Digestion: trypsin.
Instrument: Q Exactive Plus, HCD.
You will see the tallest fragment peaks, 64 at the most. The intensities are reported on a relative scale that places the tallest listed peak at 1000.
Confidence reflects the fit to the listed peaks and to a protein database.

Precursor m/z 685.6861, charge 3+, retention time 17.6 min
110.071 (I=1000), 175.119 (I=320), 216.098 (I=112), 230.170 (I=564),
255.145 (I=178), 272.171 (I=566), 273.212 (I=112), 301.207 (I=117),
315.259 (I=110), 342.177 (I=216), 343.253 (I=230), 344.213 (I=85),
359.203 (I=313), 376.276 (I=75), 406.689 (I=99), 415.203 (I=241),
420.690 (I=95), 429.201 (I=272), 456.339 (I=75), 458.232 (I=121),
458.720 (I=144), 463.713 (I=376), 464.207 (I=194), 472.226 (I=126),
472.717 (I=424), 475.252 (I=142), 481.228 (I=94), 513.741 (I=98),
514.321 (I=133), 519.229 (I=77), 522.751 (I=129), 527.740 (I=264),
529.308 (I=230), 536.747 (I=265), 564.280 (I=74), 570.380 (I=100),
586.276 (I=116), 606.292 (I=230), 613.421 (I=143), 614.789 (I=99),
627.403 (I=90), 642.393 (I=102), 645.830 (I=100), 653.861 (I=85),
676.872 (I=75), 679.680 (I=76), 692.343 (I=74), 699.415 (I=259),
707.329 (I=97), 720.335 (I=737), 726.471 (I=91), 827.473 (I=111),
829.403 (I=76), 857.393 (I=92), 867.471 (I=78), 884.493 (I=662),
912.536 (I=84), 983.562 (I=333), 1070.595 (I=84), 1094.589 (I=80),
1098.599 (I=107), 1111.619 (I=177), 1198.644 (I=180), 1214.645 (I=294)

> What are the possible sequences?
* [TMT6plex]-NMMNHSQVGQGIGIPSR - 95%

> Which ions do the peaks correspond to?
y1 (175.119), y3 (359.203), y5 (529.308), y6 (642.393), y7 (699.415), y8 (827.473), y9 (884.493), y10 (983.562), y11 (1111.619), y12 (1198.644), b1 (344.213), b2 (475.252), b3 (606.292), b4 (720.335), b5 (857.393), b5^2+ (429.201), b6^2+ (472.717), b7^2+ (536.747), b8^2+ (586.276), b9^2+ (614.789), b11^2+ (707.329), y3-17 (342.177), y9-17 (867.471), y11-17 (1094.589), b5-17^2+ (420.690), b6-18^2+ (463.713), b6-17^2+ (464.207), b7-18^2+ (527.740), a4 (692.343), a5 (829.403), precursor-18^3+ (679.680), internal SQ (216.098), Imm-H (110.071), whole tag (230.170)

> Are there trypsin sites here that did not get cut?
No site was missed.